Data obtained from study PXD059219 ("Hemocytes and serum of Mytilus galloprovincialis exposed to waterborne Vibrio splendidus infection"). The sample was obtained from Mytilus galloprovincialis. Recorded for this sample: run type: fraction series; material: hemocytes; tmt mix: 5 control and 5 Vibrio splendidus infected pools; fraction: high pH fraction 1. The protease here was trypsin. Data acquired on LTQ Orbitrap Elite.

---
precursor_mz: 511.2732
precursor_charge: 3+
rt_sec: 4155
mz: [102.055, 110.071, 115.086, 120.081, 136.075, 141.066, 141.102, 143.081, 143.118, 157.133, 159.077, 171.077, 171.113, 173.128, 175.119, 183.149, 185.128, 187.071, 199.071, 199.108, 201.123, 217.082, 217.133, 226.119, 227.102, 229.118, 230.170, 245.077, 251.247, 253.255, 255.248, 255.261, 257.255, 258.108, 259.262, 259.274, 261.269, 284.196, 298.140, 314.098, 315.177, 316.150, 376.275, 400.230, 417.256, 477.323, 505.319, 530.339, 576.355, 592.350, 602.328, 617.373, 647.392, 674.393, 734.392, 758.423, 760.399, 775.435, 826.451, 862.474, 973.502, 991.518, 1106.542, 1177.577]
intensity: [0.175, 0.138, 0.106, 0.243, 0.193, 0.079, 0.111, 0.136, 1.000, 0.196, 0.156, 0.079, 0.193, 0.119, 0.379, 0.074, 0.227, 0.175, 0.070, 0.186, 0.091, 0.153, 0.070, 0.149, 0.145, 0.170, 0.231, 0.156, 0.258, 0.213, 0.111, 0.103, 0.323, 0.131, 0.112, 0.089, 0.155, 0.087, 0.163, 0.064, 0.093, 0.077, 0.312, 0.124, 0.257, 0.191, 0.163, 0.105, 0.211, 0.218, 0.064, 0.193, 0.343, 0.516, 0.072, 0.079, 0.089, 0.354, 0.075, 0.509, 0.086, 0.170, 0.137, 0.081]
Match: GILAADESTGSIGK(cam)R
Confidence in the match: 0.75
Neutral mass: 1530.798 Da
Assigned peaks: 143.118: a2 | 674.393: y6 | 862.474: y8 | 175.119: y1 | 775.435: y7 | 417.256: y3 | 617.373: y5 | 171.113: b2 | 102.055: imm. E | 991.518: y9 | 1106.542: y10 | 258.108: int AAD | 400.230: y3-17 | 530.339: y4 | 284.196: b3 | 973.502: y9-18 | 1177.577: y11